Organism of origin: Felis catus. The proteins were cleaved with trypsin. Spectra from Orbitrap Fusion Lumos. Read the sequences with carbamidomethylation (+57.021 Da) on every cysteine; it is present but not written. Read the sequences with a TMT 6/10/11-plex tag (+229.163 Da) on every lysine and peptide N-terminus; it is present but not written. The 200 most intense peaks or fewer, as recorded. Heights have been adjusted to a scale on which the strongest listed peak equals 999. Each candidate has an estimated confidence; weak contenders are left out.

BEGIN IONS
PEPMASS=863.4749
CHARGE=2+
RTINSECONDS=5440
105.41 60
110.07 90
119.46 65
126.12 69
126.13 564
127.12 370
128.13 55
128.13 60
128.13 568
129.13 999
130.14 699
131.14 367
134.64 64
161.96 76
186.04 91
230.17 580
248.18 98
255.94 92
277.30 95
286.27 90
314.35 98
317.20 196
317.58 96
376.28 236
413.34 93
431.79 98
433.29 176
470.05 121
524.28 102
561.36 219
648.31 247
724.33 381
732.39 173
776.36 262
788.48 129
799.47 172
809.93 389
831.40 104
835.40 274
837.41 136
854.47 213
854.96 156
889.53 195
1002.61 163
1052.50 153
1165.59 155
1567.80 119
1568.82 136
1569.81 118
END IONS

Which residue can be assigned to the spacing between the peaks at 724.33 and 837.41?
The match is leucine or isoleucine (L/I): gap 113.08, residue mass 113.08.

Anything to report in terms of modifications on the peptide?
No, none.

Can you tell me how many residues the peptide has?
The peptide has 11 residues.

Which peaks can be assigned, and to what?
| m/z | ion |
|---|---|
| 126.12 | tag reporter |
| 126.13 | tag reporter |
| 127.12 | tag reporter |
| 128.13 | tag reporter |
| 128.13 | tag reporter |
| 128.13 | tag reporter |
| 129.13 | tag reporter |
| 130.14 | tag reporter |
| 131.14 | tag reporter |
| 230.17 | cleaved tag |
| 317.20 | b1 |
| 376.28 | y1 |
| 433.29 | y2 |
| 561.36 | y3 |
| 724.33 | b4 |
| 788.48 | y5 |
| 837.41 | b5 |
| 854.47 | prec-H2O^2 |
| 854.96 | prec-NH3^2 |
| 889.53 | y6 |
| 1002.61 | y7 |
| 1052.50 | b7 |
| 1165.59 | b8 |

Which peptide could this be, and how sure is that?
SYEDLTNIQGK
Estimated confidence: 0.99